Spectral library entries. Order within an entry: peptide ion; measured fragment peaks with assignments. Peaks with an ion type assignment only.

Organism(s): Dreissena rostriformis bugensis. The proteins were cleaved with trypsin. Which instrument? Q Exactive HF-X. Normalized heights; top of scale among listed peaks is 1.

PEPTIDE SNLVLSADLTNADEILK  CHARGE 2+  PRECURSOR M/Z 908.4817
129.102 0.15 [y(1)-H2O]
130.086 0.06 [y(1)-NH3]
147.112 0.16 [y(1)]
173.128 0.08 [internal-LS-CO]
201.123 0.19 [internal-LS]
202.082 0.73 [b(2)]
213.160 0.11 [internal-LV]
215.139 0.06 [internal-LT]
228.134 0.10 [internal-NL]
229.118 0.07 [internal-DL]
243.134 0.08 [internal-EI]
260.197 0.07 [y(2)]
297.155 0.06 [b(3)-H2O]
315.166 1.00 [b(3)]
396.224 0.07 [b(4)-H2O]
414.231 0.26 [b(4)]
502.324 0.12 [y(4)]
527.315 0.09 [b(5)]
617.352 0.10 [y(5)]
688.394 0.08 [y(6)]
802.427 0.10 [y(7)]
886.456 0.08 [y(8)-NH3]
903.471 0.17 [y(8)]
1016.555 0.10 [y(9)]
1131.581 0.18 [y(10)]
1202.635 0.11 [y(11)]
1289.668 0.39 [y(12)]
1402.738 0.34 [y(13)]
Estimated probability: 90%

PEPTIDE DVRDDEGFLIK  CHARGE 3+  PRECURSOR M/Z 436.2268
102.055 0.43 [imm. E]
120.081 1.00 [imm. F]
129.103 0.39 [y(1)-H2O]
130.086 0.42 [y(1)-NH3]
147.113 0.83 [y(1)]
177.102 0.17 [b(3)-H2O(2+)]
187.108 0.86 [a(2)]
187.144 0.65 [y(3)(2+)]
260.197 0.46 [y(2)]
318.182 0.29 [internal-GFL]
371.202 0.11 [b(3)]
373.281 0.31 [y(3)]
387.163 0.34 [internal-RDD]
486.228 0.37 [b(4)]
516.204 0.11 [internal-RDDE]
520.350 0.13 [y(4)]
577.369 0.27 [y(5)]
583.245 0.10 [b(5)-H2O]
601.254 0.63 [b(5)]
787.315 0.23 [b(7)]
Estimated probability: 99%